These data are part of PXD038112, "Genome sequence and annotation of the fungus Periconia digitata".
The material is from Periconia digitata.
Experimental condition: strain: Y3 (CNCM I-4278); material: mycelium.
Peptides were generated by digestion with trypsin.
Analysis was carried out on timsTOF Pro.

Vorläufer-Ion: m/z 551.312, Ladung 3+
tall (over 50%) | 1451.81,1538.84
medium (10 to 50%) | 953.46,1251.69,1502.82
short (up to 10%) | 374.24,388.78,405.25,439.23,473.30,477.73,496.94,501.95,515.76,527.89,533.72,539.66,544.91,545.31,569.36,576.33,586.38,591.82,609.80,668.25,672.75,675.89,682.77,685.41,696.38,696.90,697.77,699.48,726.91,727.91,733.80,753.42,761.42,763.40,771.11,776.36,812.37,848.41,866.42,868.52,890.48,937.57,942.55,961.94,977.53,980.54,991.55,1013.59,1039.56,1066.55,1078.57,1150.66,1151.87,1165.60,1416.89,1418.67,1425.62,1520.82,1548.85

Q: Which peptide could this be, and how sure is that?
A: LSTVTHADQILVLNK (99%)

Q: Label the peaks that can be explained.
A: 374.24 -> y(3) | 439.23 -> internal-TVTH | 473.30 -> y(4) | 545.31 -> p-H2O³⁺ | 569.36 -> y(5)-NH3 | 586.38 -> y(5) | 675.89 -> y(12)²⁺ | 696.38 -> b(13)²⁺ | 699.48 -> y(6) | 753.42 -> b(14)²⁺ | 761.42 -> y(14)-NH3²⁺ | 942.55 -> y(8) | 953.46 -> b(9) | 1013.59 -> y(9) | 1066.55 -> b(10) | 1150.66 -> y(10) | 1251.69 -> y(11) | 1451.81 -> y(13) | 1520.82 -> y(14)-H2O | 1538.84 -> y(14)

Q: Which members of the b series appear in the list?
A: b9, b10, b13 and b14.

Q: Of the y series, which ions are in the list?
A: y3, y4, y5, y6, y8, y9, y10, y11, y12, y13 and y14.

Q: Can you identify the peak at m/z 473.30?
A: Ion y(4) is the peak at m/z 473.30: the last 4 residues (VLNK), charge 1+.

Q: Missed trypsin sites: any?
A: None were missed.